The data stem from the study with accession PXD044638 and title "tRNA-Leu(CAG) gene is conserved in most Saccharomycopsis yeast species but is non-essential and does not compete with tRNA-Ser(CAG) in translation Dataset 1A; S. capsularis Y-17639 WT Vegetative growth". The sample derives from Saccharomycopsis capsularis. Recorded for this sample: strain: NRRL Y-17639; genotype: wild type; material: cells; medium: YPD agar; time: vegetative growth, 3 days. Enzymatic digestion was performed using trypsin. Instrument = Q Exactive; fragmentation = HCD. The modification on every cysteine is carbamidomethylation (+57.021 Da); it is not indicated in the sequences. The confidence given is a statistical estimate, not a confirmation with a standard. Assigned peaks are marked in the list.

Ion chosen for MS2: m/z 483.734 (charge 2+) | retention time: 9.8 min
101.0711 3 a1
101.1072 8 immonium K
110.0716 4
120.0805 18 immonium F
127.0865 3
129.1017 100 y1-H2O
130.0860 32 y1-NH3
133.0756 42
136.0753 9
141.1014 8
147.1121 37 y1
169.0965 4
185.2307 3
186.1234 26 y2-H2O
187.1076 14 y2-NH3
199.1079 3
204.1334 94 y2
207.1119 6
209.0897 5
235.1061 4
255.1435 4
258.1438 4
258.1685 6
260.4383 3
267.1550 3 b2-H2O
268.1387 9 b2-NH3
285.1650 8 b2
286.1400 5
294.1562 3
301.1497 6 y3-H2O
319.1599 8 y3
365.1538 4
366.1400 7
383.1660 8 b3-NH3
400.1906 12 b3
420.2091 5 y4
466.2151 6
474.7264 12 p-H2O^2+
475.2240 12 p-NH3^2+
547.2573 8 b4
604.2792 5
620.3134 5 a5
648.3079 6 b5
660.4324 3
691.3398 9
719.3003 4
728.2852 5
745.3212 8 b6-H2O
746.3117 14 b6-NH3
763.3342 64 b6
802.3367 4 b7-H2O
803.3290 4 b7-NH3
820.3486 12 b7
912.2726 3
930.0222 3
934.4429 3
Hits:
1. QRDFTDGK, probability 99%
Molecular formula: C40H63N13O15 | Calculated mass: 965.4567 Da | Explained intensity: 76% | Cleavages seen: 6 of 7 | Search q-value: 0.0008 | Source protein: Ribosomal 40S subunit protein S18A (DASC09_021080, A0AAV5QKU0) | Order not shown by the fragments: Q1-R2